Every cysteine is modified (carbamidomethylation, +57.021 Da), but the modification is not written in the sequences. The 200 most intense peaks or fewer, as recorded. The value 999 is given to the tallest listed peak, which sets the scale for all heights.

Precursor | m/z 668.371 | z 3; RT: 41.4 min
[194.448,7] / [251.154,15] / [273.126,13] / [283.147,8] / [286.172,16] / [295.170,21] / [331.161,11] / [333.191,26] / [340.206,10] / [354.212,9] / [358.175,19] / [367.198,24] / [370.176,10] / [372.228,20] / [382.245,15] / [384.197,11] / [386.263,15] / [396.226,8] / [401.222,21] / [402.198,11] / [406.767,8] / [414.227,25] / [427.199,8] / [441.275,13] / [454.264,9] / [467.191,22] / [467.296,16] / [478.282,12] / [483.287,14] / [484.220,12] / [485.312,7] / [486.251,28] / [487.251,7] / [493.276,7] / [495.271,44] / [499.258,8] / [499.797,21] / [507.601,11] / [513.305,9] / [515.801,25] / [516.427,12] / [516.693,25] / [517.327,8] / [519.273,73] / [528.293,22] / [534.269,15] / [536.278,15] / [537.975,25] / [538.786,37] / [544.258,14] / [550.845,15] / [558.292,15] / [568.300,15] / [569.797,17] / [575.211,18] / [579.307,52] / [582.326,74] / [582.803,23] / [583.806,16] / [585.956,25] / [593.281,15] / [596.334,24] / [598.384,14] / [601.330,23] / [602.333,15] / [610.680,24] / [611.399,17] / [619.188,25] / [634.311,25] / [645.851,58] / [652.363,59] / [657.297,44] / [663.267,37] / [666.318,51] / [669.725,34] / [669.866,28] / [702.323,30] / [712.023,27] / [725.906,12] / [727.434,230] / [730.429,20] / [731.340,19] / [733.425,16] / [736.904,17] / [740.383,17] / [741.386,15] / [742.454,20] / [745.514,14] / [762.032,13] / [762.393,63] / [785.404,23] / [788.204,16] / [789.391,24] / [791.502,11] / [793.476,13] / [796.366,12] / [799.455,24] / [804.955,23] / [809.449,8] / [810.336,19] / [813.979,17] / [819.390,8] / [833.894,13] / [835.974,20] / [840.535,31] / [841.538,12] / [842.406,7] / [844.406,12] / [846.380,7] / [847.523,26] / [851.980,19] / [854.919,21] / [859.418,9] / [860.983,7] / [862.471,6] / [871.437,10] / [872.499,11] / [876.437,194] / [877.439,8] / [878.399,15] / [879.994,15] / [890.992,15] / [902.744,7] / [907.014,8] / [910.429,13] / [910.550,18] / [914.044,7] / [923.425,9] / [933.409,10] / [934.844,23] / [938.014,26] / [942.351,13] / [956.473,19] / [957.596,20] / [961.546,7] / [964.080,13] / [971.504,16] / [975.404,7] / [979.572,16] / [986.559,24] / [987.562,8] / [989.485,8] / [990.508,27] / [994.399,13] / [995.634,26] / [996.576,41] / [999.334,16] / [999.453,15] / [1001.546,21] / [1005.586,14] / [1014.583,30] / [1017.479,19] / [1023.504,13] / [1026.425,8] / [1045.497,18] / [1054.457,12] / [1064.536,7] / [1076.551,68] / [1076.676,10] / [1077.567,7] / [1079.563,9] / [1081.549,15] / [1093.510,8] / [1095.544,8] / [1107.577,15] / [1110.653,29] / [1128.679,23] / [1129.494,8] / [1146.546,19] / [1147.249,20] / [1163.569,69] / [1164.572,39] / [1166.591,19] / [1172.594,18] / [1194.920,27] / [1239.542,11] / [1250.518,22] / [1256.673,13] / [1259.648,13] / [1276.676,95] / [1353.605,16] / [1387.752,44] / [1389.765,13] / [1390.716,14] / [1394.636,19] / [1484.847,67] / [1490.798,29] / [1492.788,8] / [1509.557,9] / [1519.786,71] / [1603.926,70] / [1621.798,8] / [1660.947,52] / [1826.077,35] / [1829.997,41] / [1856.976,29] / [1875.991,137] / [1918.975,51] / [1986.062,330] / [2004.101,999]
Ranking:
#1 KGDVLTLLSSINKDWWK (99%)
Modified residues: none | Chemical formula: C93H147N23O26 | Monoisotopic mass: 2002.0888 Da | Bonds covered: 14 of 16 | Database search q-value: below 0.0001 | Protein's organism: Homo sapiens | Stretches of unproven order: G2-D3, V4-L5
Fragment matches:
m/z 333.191: y2
m/z 358.175: internal-NKD
m/z 402.198: internal-SSIN
m/z 485.312: a5
m/z 486.251: y7-H2O++
m/z 495.271: y7++
m/z 513.305: b5
m/z 519.273: y3
m/z 538.786: y8++
m/z 596.334: b6-H2O
m/z 634.311: y4
m/z 727.434: b7
m/z 736.904: y12-H2O++
m/z 762.393: y5
m/z 835.974: b15++
m/z 840.535: b8
m/z 841.538: b8 isotope
m/z 851.980: y14++
m/z 859.418: y6-NH3
m/z 876.437: y6
m/z 877.439: y6 isotope
m/z 938.014: y16++
m/z 971.504: y7-H2O
m/z 996.576: b10-H2O
m/z 1014.583: b10
m/z 1076.551: y8
m/z 1110.653: b11-NH3
m/z 1146.546: y9-NH3
m/z 1163.569: y9
m/z 1164.572: y9 isotope
m/z 1259.648: y10-NH3
m/z 1276.676: y10
m/z 1389.765: y11
m/z 1484.847: b14
m/z 1490.798: y12
m/z 1856.976: b16

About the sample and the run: Origin (species): Homo sapiens. The enzyme used for digestion was trypsin. Data were collected on maXis.